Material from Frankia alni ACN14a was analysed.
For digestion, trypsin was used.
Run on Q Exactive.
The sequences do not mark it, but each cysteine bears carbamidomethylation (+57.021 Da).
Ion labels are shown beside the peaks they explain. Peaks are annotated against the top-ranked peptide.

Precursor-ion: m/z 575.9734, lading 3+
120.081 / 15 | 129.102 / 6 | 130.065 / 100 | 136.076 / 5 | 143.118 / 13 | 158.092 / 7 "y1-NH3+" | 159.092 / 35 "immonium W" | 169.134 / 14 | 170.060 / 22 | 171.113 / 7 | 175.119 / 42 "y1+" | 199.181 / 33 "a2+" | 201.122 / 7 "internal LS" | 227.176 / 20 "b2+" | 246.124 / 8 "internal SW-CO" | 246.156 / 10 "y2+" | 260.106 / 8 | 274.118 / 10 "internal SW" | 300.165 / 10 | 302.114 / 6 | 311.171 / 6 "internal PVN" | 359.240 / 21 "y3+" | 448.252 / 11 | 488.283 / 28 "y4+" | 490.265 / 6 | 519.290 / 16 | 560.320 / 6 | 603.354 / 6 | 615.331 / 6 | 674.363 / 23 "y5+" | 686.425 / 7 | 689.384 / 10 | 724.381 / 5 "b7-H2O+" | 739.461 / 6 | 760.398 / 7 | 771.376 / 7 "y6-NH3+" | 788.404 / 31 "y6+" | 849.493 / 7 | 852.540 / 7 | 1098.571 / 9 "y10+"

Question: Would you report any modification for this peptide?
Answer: No modifications to list.

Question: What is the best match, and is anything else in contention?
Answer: LLSWQGGPVNWELAR (firm)

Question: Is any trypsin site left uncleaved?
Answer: None were missed.